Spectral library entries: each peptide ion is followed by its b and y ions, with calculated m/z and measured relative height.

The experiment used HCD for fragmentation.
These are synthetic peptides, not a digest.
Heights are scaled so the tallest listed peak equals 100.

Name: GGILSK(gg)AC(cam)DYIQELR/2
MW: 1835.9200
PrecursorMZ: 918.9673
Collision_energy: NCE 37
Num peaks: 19
175.119 30 y1
228.134 54 b3
288.203 37 y2
341.218 7 b4
417.246 15 y3
428.250 6 b5
545.304 31 y4
658.388 19 y5
670.388 3 b6
705.346 2 y10++
741.425 1 b7
748.862 1 y11++
821.452 66 y6
936.479 24 y7
1096.509 63 y8
1167.546 100 y9
1409.684 18 y10
1496.716 33 y11
1609.800 4 y12

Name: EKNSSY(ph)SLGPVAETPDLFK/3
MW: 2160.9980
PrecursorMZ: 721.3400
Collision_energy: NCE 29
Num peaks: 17
147.113 6 y1
294.181 10 y2
407.265 5 y3
558.800 34 y10++
572.240 4 b10++
587.311 11 y11++
619.345 31 y5
621.774 4 b11++
720.393 33 y6
849.435 40 y7
876.313 5 b7
920.472 100 y8
989.398 14 b8
1019.541 21 y9
1046.419 31 b9
1116.594 15 y10
1173.615 10 y11

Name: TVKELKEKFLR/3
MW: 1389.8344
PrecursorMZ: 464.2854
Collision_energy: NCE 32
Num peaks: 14
175.119 59 y1
201.123 17 b2
288.203 10 y2
410.756 4 y6++
435.271 22 y3
467.298 12 y7++
531.819 17 y8++
563.366 20 y4
595.866 100 y9++
645.401 10 y10++
692.409 28 y5
820.504 13 y6
933.588 14 y7
1062.631 9 y8